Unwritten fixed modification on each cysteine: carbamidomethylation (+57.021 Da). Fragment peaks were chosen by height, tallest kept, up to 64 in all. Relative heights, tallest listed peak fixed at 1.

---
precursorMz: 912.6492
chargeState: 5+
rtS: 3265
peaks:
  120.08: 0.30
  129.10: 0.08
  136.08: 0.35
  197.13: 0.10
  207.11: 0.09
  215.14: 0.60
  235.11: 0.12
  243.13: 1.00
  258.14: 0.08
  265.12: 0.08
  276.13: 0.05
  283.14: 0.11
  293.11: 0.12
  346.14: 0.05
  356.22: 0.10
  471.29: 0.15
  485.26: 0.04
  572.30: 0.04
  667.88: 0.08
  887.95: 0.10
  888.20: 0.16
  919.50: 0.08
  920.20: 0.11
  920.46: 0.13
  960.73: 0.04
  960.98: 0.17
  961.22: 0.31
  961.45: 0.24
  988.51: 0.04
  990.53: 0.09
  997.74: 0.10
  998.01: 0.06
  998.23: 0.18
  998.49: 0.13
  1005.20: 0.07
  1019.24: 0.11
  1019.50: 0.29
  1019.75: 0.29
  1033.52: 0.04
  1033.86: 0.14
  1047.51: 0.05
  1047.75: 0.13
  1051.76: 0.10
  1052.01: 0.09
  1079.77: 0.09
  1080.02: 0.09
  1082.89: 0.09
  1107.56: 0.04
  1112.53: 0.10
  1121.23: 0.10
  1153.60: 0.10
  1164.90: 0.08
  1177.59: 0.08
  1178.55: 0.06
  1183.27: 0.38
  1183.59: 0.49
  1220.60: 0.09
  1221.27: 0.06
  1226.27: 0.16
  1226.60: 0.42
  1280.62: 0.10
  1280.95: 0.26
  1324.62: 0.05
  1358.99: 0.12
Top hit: IEIESFYEGEDFSETLTRAKFEELNMDLFRSTMKPVQK isolated at M+1 (fairly high)
Theoretical neutral mass: 4557.2084 Da | Species: Homo sapiens | Order not fixed by the main ion series: I1-E2, G9-E10, S13-F21, E22-D27, L28-K34, P35-K38
Assignments:
ion	m/z
Imm-F	120.08
y1-H2O	129.10
Imm-Y	136.08
a2	215.14
b2	243.13
y2-NH3	258.14
b3	356.22
y4	471.29
b4	485.26
b5	572.30
y11^2	667.88
y17^2	1033.52
y26^3	1033.86
y27^3	1082.89
y28^3	1121.23
y30^3	1183.27
y31^3	1226.27
y31^3+i	1226.60
y32^3	1280.62
y32^3+i	1280.95

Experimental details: Material from Homo sapiens was analysed. Protein digestion was performed with trypsin. Acquired with HCD fragmentation.